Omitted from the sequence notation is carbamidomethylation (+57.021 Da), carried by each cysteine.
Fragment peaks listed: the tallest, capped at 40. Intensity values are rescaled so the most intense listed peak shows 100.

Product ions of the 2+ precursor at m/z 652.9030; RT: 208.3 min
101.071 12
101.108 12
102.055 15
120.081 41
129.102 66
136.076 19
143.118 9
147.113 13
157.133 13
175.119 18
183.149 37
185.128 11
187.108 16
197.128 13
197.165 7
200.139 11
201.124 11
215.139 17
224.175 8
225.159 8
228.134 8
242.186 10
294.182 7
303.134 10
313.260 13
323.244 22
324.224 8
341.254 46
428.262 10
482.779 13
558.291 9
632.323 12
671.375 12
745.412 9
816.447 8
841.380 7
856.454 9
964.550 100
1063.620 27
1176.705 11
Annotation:
101.108 → a1
102.055 → immonium E
120.081 → immonium F
129.102 → y1-H2O
147.113 → y1
157.133 → AL-CO internal
185.128 → AL internal
197.128 → VP internal
224.175 → b2-H2O
225.159 → b2-NH3
242.186 → b2
294.182 → y2
313.260 → a3
323.244 → b3-H2O
341.254 → b3
482.779 → y8(2+)
558.291 → PALFE internal
671.375 → PALFEL internal
964.550 → y8
1063.620 → y9
1176.705 → y10
Ranked matches:
- KLVPALFELFK [confident, 99%]
Modified residues: none
Elemental formula: C66H105N13O14
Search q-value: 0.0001
Observed mass: 1303.791 Da
Residues the ladder does not order: P4-L9

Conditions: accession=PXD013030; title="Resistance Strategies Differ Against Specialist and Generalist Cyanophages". Enzyme used for proteolysis: trypsin. Instrument and fragmentation method: Q Exactive, HCD.